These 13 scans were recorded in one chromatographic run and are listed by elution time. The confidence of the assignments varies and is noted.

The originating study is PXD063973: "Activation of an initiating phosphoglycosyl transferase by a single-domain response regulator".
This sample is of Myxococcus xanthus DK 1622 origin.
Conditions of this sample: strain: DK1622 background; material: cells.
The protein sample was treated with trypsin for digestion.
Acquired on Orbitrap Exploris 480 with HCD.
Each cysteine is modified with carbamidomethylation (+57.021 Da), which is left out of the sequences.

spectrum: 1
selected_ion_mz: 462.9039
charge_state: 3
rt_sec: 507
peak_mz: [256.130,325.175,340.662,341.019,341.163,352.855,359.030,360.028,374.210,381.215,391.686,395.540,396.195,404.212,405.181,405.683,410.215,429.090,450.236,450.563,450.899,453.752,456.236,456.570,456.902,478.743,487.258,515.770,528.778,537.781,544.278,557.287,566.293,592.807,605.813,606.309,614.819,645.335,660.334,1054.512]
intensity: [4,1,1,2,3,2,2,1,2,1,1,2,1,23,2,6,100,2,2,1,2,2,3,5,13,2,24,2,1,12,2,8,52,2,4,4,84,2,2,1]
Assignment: GTPGTPERETSVR
Reliability: 90%
Lower-ranked matches: n/a
Peak identities: b3+ at 256.13; y6++ at 374.21; y11+++ at 410.22; p-H2O+++ at 456.90; y8-NH3++ at 478.74; y8++ at 487.26; y9-H2O++ at 528.78; y9++ at 537.78; y10-H2O++ at 557.29; y10++ at 566.29; y11-H2O++ at 605.81; y11-NH3++ at 606.31; y11++ at 614.82

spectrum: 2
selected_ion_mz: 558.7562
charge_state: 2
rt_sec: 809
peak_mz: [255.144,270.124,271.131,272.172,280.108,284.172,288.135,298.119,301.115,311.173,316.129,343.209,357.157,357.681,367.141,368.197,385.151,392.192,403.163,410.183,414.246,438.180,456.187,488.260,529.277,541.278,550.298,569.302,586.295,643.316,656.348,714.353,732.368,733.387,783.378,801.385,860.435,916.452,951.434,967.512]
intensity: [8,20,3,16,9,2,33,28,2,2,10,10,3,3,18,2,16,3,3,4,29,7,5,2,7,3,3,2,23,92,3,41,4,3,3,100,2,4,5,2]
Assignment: EWSAGGDAAPR
Reliability: 99%
Lower-ranked matches: n/a
Peak identities: y2-NH3+ at 255.14; y2+ at 272.17; a2+ at 288.14; b2-H2O+ at 298.12; AGGD internal at 301.12; b2+ at 316.13; y3+ at 343.21; y8++ at 357.68; b3-H2O+ at 385.15; y9-H2O++ at 392.19; b3+ at 403.16; y4+ at 414.25; b4-H2O+ at 456.19; y5+ at 529.28; y6+ at 586.30; y7+ at 643.32; y8+ at 714.35; y9-H2O+ at 783.38; y9+ at 801.39

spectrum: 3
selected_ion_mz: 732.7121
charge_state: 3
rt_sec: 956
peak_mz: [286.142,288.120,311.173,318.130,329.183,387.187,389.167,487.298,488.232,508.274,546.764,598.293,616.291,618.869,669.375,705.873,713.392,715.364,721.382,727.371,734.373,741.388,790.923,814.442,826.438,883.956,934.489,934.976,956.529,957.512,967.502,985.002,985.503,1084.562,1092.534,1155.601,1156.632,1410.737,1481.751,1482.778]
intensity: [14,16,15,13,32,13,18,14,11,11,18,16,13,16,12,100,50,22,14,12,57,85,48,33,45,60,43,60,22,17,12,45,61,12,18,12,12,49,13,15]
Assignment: GAVTTDAVAPSAAQAATPEPSRK
Reliability: 99%
Lower-ranked matches: n/a
Peak identities: DAV internal at 286.14; TDA internal at 288.12; b4-H2O+ at 311.17; TTD internal at 318.13; b4+ at 329.18; TDAV internal at 387.19; TTDA internal at 389.17; y4+ at 487.30; b7-H2O+ at 598.29; b7+ at 616.29; y14++ at 705.87; y6+ at 713.39; b8+ at 715.36; y15++ at 741.39; y16++ at 790.92; y7+ at 814.44; y17++ at 826.44; y18++ at 883.96; y19++ at 934.49; y9+ at 956.53; y20++ at 985.00; y20++ M+1 at 985.50; y10+ at 1084.56; y11+ at 1155.60; y14+ at 1410.74; y15+ at 1481.75

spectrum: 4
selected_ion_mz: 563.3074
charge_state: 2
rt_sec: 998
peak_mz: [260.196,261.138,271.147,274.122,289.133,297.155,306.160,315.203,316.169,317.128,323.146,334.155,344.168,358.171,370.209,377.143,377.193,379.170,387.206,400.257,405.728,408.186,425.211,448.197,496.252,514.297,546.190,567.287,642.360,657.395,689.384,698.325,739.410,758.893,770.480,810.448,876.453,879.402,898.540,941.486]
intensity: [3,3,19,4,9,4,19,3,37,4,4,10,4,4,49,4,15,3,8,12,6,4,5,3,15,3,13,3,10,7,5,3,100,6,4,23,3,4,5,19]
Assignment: ALMAPGAAQAPK
Reliability: 99%
Lower-ranked matches: n/a
Peak identities: QAP internal at 297.16; y3+ at 315.20; b3+ at 316.17; y8++ at 370.21; b4+ at 387.21; y9++ at 405.73; PGAAQ internal at 425.21; PGAAQA internal at 496.25; y5+ at 514.30; y7+ at 642.36; y8+ at 739.41; y9+ at 810.45; y10+ at 941.49

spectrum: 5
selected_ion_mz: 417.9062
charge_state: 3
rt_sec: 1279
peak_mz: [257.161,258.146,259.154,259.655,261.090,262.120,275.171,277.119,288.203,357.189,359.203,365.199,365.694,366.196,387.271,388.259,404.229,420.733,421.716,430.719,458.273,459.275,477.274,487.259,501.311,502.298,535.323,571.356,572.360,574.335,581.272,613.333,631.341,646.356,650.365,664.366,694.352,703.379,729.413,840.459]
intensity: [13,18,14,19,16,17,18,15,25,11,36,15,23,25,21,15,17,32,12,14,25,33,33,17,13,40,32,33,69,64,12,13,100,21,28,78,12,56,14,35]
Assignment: GQILGDTHGLLK
Reliability: 60%
Lower-ranked matches: n/a
Peak identities: y8++ at 420.73; y9++ at 477.27; y8+ at 840.46

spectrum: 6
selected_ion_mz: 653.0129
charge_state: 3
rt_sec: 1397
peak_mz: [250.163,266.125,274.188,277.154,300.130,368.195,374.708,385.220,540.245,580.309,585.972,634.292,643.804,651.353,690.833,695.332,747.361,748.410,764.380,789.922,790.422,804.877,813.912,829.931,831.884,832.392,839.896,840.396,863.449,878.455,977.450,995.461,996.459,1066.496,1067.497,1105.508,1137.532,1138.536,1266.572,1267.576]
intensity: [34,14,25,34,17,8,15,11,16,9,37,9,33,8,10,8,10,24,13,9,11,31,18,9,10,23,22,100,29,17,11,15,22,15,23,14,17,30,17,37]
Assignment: HQLPALAAAGYHAVAPDVR
Reliability: 60%
Lower-ranked matches: n/a
Peak identities: b2+ at 266.13; y2+ at 274.19; b13++ at 651.35; y16++ at 789.92; y16++ M+1 at 790.42

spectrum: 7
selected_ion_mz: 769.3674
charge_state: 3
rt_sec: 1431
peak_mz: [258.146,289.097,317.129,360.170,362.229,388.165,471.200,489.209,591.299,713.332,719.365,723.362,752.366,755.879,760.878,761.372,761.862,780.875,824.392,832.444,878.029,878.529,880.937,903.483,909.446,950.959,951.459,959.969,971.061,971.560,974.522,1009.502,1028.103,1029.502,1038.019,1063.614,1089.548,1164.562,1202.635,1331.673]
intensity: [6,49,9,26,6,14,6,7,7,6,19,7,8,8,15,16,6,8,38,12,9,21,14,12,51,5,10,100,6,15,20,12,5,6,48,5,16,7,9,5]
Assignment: ACGVTGLSDNELDAAIQQCKR
Reliability: 99%
Lower-ranked matches: n/a
Peak identities: GVT internal at 258.15; b3+ at 289.10; CGV internal at 317.13; a4+ at 360.17; b4+ at 388.17; b5-H2O+ at 471.20; b5+ at 489.21; y4+ at 591.30; y5+ at 719.37; y12++ at 723.36; y13++ at 780.88; y14++ at 824.39; y6+ at 832.44; y15++ at 880.94; y7+ at 903.48; y16++ at 909.45; y17-H2O++ at 950.96; y17-NH3++ at 951.46; y17++ at 959.97; y8+ at 974.52; y18++ at 1009.50; y19-NH3++ at 1029.50; y19++ at 1038.02; y9+ at 1089.55; y10+ at 1202.64; y11+ at 1331.67

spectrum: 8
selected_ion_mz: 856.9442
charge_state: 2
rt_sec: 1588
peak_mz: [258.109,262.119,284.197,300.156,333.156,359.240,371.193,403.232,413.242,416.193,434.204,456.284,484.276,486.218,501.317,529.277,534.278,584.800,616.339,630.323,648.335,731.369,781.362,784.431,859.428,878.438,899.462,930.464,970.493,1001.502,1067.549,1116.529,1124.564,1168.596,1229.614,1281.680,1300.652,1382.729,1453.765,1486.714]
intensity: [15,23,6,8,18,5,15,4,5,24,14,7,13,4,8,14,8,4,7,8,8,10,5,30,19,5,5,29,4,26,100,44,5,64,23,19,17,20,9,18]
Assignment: LIGEALDAAQDDAALAR
Reliability: 99%
Lower-ranked matches: n/a
Peak identities: GEA internal at 258.11; b3+ at 284.20; IGE internal at 300.16; y3+ at 359.24; IGEA internal at 371.19; b4+ at 413.24; a5+ at 456.28; b5+ at 484.28; y5+ at 501.32; y6+ at 616.34; y7+ at 731.37; y8+ at 859.43; y9+ at 930.46; y10+ at 1001.50; y11+ at 1116.53; y12+ at 1229.61; y13+ at 1300.65; y15+ at 1486.71
Likely also present: NFATITPADGPVQIDR, charge 2, m/z 857.94; its peaks: b2+ at 262.12; b3+ at 333.16; y3+ at 403.23; b4+ at 434.20; b6+ at 648.34; y7+ at 784.43; y8+ at 899.46; y9+ at 970.49; y10+ at 1067.55; y11+ at 1168.60; y12+ at 1281.68; y13+ at 1382.73; y14+ at 1453.77

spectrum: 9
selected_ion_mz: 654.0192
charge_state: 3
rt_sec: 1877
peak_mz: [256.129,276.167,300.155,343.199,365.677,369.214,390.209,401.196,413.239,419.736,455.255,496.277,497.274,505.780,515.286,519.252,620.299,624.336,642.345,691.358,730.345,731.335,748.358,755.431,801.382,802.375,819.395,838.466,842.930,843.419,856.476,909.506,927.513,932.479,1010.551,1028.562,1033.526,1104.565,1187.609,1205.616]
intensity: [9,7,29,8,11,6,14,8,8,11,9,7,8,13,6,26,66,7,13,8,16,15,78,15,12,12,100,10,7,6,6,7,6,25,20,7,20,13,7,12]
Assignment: VAELTQLTATLAQTENTR
Reliability: 99%
Lower-ranked matches: n/a
Peak identities: y2+ at 276.17; b3+ at 300.16; LTQ internal at 343.20; y6-H2O++ at 365.68; y3+ at 390.21; y7-H2O++ at 401.20; b4+ at 413.24; b5-H2O+ at 496.28; y4+ at 519.25; y5+ at 620.30; b6-H2O+ at 624.34; b6+ at 642.35; y6-H2O+ at 730.35; y6-NH3+ at 731.34; y6+ at 748.36; b7+ at 755.43; y7-H2O+ at 801.38; y7-NH3+ at 802.38; y7+ at 819.40; b8-H2O+ at 838.47; b8+ at 856.48; b9-H2O+ at 909.51; b9+ at 927.51; y8+ at 932.48; b10-H2O+ at 1010.55; b10+ at 1028.56; y9+ at 1033.53; y10+ at 1104.57; y11-H2O+ at 1187.61; y11+ at 1205.62

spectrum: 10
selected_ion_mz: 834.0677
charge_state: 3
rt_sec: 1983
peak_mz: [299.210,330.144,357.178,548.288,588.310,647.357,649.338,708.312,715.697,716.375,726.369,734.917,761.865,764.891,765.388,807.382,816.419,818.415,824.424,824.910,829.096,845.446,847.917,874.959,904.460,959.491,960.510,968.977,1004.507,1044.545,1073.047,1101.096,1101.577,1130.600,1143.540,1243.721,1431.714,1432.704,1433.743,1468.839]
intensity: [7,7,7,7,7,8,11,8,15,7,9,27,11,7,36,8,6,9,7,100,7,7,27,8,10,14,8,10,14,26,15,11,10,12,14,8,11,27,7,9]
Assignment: SQNYAELPVAQWDHVDVPFER
Reliability: 90%
Lower-ranked matches: n/a
Peak identities: b3+ at 330.14; y4+ at 548.29; y5+ at 647.36; y14++ at 847.92; y15++ at 904.46; y16++ at 968.98; y17++ at 1004.51

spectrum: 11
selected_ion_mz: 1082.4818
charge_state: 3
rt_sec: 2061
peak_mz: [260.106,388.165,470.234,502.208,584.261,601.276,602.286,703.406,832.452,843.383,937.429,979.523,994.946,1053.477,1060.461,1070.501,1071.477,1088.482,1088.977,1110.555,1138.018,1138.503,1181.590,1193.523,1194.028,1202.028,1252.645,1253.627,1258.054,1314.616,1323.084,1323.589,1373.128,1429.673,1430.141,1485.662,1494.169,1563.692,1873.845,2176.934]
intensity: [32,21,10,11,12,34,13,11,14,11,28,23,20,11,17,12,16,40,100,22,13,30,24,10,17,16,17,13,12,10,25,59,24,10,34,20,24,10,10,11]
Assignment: MQQNVNQQVGMDGGDEDFAAMFEASLKER
Reliability: 90%
Lower-ranked matches: n/a
Peak identities: b2+ at 260.11; b3+ at 388.17; QQNV internal at 470.23; b4+ at 502.21; b5-NH3+ at 584.26; b5+ at 601.28; y6+ at 703.41; y7+ at 832.45; b7+ at 843.38; y8+ at 979.52; b9-NH3+ at 1053.48; b9+ at 1070.50; y20++ at 1088.48; y20++ M+1 at 1088.98; y9+ at 1110.56; y21++ at 1138.02; y10+ at 1181.59; y22-NH3++ at 1193.52; y22-NH3++ M+1 at 1194.03; y22++ at 1202.03; y11+ at 1252.65; y24++ at 1323.08; y24++ M+1 at 1323.59

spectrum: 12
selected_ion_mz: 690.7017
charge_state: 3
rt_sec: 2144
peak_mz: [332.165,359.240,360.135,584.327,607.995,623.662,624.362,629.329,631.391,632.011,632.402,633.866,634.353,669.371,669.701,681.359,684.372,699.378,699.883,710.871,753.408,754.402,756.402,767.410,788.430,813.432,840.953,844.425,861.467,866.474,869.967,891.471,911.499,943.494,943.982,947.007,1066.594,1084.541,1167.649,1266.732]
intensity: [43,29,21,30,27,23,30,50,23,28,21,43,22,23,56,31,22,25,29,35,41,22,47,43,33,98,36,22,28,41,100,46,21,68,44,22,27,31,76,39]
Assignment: LAM(ox)LNNMVTSLLEHQAIR
Reliability: 99%
Lower-ranked matches: n/a
Peak identities: b3+ at 332.17; y3+ at 359.24; NNM internal at 360.14; y10++ at 584.33; y5+ at 624.36; y16+++ at 629.33; y11++ at 633.87; p-CH4SO+++ at 669.37; y12++ at 699.38; y12++ M+1 at 699.88; y6+ at 753.41; y13++ at 756.40; y14++ at 813.43; y15-NH3++ at 861.47; y7+ at 866.47; y15++ at 869.97; y16++ at 943.49; y9+ at 1066.59; y10+ at 1167.65; y11+ at 1266.73

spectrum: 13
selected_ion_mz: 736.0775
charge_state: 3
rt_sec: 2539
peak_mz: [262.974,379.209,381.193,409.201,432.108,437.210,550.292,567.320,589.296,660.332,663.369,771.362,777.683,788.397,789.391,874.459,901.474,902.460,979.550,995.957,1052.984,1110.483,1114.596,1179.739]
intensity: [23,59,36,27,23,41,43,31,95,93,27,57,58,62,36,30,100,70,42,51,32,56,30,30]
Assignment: QPDILILEGLNVLQAGAQEGK
Reliability: 90%
Lower-ranked matches: n/a
Peak identities: b4-NH3+ at 437.21; b5-NH3+ at 550.29; b5+ at 567.32; y6+ at 589.30; y7+ at 660.33; b6-NH3+ at 663.37; y8-NH3+ at 771.36; y8+ at 788.40; y9+ at 901.47; b9+ at 979.55; y11+ at 1114.60